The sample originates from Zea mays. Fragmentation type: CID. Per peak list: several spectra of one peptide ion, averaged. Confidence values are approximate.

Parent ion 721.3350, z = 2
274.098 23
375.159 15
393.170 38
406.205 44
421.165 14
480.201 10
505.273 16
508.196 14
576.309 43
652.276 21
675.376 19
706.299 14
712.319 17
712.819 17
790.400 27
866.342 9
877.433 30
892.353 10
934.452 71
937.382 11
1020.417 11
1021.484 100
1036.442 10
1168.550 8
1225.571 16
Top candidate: TDGFSGSDVAVC(+57.02)VK (confidence 99%)
Mods: carbamidomethylation on C12; Formula: C60H96N16O23S; Theoretical neutral mass: 1440.6555 Da; Share of listed intensity explained: 88%; Residues whose order the peaks leave open: T1-D2, C12-K14
Explained peaks:
274.098,b3
393.170,a4
406.205,y3
421.165,b4
480.201,a5
505.273,y4
508.196,b5
576.309,y5
675.376,y6
712.319,p-18(2+)
712.819,p-18(2+) iso1
790.400,y7
866.342,b9
877.433,y8
934.452,y9
937.382,b10
1021.484,y10
1036.442,b11
1168.550,y11
1225.571,y12